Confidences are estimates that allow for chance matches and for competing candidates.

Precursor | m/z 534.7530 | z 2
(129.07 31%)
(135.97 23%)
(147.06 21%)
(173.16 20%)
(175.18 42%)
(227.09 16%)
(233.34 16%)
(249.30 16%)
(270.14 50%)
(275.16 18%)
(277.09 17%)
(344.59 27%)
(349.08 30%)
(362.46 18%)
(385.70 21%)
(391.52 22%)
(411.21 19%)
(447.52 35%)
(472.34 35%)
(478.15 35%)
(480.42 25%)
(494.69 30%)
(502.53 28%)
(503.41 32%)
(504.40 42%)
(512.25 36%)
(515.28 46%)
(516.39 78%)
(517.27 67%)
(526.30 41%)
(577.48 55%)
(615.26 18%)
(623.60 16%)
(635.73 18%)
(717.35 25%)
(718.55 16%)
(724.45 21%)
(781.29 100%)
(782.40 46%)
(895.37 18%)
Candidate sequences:
1. SSLGM[Oxidation]VESSR (confidence 99%)
Precursor mass error: -0.3 ppm; Explained intensity: 33%; Bonds covered: 5 of 9; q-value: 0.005; Source protein: GATOR2 complex protein MIOS (MIOS, Q9NXC5); Organism: Homo sapiens; Precursor neutral mass: 1067.491 Da; Order not fixed by the main ion series: S1-L3, S8-R10
Identified fragments: 147.06 a2, 175.18 y1 or b2, 270.14 b3-H2O, 349.08 y3, 391.52 y7²⁺, 478.15 y4, 577.48 y5, 724.45 y6, 781.29 y7, 782.40 y7 13C

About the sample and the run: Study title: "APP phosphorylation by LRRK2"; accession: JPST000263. In terms of species, the sample is from Homo sapiens. Recorded for this sample: material: recombinant APP751 protein, in vitro kinase reaction; treatment: LRRK2 wild-type full-length kinase assay; extract: in-gel digest (SDS-PAGE). Proteolytic enzyme: trypsin. Acquisition was done on Orbitrap Fusion. The fragment scans are low resolution (about ±0.5 m/z).